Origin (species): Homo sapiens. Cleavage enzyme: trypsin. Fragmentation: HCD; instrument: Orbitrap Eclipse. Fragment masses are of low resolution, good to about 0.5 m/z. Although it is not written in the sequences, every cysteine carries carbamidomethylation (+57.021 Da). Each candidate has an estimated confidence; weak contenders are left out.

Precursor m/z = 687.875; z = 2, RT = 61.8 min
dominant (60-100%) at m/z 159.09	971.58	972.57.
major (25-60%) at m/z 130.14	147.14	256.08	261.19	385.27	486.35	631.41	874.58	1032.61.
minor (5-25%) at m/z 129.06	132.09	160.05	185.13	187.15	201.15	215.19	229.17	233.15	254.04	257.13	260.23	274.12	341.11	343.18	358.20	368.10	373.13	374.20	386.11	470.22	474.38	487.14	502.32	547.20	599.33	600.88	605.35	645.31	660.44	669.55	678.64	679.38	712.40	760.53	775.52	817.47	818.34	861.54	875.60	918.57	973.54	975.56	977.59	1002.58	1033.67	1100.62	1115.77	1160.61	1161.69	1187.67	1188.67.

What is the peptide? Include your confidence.
1. LTGAGGGGCGITLLK 99%

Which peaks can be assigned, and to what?
129.06 y1-18, 130.14 y1-17, 147.14 y1, 187.15 a2, 215.19 b2, 260.23 y2, 343.18 b4, 373.13 y3, 474.38 y4, 631.41 y14^2+, 861.54 y8, 918.57 y9, 975.56 y10, 1002.58 b12, 1032.61 y11, 1033.67 y11 iso1, 1115.77 b13, 1160.61 y13